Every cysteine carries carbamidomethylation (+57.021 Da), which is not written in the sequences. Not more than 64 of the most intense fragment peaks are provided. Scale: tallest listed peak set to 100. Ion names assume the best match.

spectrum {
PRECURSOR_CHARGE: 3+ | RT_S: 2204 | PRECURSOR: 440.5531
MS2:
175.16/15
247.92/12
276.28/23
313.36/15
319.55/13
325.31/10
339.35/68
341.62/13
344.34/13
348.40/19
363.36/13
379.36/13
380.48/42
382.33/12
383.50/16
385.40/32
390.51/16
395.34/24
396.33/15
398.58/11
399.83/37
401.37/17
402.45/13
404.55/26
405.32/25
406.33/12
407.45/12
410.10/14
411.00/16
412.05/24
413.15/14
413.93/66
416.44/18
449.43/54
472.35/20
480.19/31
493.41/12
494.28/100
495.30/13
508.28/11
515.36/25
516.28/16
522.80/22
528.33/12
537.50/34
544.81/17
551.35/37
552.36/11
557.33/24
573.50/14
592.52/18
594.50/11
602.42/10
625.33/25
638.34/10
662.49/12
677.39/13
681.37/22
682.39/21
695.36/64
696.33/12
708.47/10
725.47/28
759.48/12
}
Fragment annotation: 175.16 y1; 494.28 y4; 625.33 y5; 341.62 y6++; 385.40 y7++; 480.19 b5; 551.35 b6; 638.34 b7; 695.36 b8; 348.40 b8++; 413.93 b9++; 449.43 b10++; 522.80 b11++; 573.50 b12++; 677.39 b8-H2O; 339.35 b8-H2O++; 276.28 b6++ or y2; 495.30 y4 isotope; 552.36 b6 isotope; 696.33 b8 isotope
Suggested sequence: HASAIASGMAFTR
Conf.: 0.99
Mods: none | Formula: C56H90N18O17S | Error: -5.9 ppm | Matched intensity: 46% | Protein: Probable cytosol aminopeptidase (pepA, Q88P73) | Residues the ladder does not order: H1-I5

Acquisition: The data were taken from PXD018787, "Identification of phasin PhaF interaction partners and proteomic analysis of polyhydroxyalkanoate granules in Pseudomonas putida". Sample source (organism): Pseudomonas putida KT2440. Sample details: strain: KT2440; material: PHA granules; medium: M63 nitrogen-limited minimal medium with 15 mM sodium octanoate; time: 24 hours; extract: sucrose gradient granule isolation. The protein sample was treated with trypsin for digestion. Spectra were recorded on LTQ Orbitrap Velos using CID fragmentation. Expect fragment mass errors of up to 0.5 m/z.